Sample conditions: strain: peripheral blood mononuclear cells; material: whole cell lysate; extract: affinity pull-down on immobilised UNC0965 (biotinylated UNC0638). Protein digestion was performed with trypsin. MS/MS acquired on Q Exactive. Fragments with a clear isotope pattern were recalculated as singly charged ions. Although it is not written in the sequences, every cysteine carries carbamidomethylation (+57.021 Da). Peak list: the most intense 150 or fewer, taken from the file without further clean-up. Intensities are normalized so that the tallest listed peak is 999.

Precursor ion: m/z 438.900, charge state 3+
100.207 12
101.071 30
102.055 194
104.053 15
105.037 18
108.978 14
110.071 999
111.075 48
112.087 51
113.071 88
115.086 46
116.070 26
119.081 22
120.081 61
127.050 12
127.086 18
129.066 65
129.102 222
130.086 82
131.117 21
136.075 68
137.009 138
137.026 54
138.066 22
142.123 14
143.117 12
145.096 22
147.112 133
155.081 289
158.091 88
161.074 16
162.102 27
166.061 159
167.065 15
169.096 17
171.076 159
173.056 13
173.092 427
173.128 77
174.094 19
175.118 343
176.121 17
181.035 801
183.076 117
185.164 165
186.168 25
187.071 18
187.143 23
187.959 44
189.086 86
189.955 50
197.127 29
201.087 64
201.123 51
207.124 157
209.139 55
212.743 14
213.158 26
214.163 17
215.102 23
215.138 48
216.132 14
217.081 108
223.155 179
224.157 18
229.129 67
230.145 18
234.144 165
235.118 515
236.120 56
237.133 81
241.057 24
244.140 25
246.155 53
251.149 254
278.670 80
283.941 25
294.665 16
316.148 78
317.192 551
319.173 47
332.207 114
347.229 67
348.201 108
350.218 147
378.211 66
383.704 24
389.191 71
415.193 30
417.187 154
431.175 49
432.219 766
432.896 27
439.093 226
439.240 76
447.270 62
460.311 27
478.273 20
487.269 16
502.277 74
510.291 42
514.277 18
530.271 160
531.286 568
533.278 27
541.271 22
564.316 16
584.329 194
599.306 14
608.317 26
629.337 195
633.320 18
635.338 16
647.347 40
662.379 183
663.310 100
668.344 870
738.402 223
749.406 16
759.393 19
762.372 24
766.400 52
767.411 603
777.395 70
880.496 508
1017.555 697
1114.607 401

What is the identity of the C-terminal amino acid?
R (arginine).

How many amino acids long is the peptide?
The peptide has 12 residues.

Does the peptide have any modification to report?
The answer is no.

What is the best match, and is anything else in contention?
EAPHLVHVDAAR
Assignment confidence: 99%

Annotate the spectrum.
110.071 [H immonium], 668.344 [y6], 432.219 [y4], 1017.555 [y9], 767.411 [y7], 531.286 [y5], 317.192 [y3], 235.118 [internal-PH], 880.496 [y8], 173.092 [a2], 1114.607 [y10], 175.118 [y1], 251.149 [internal-HL], 629.337 [b6-18], 584.329 [internal-PHLVH], 102.055 [a1], 223.155 [internal-HL-28], 185.164 [internal-LV-28], 530.271 [b5-18], 207.124 [internal-PH-28], 417.187 [b4-18], 350.218 [internal-HLV], 183.076 [b2-18], 348.201 [internal-PHL], 158.091 [y1-17], 237.133 [internal-VH], 229.129 [y2-17], 201.087 [b2], 447.270 [internal-PHLV], 236.120 [internal-PH M+1], 209.139 [internal-VH-28], 246.155 [y2], 766.400 [b7-18], 112.087 [R-17 immonium], 111.075 [H immonium M+1], 647.347 [b6], 415.193 [y4-17], 432.896 [precursor-18^3], 213.158 [internal-LV], 186.168 [internal-LV-28 M+1], 383.704 [b7-18^2], 215.102 [internal-VD], 174.094 [a2 M+1], 224.157 [internal-HL-28 M+1], 187.071 [internal-DA], 176.121 [y1 M+1], 169.096 [internal-AP], 749.406 [y7-18]

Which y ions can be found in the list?
y1, y2, y3, y4, y5, y6, y7, y8, y9 and y10.

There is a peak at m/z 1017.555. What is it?
Identity of m/z 1017.555: y9 - the last 9 residues (HLVHVDAAR), charge 1+.

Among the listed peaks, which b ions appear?
b2 and b6.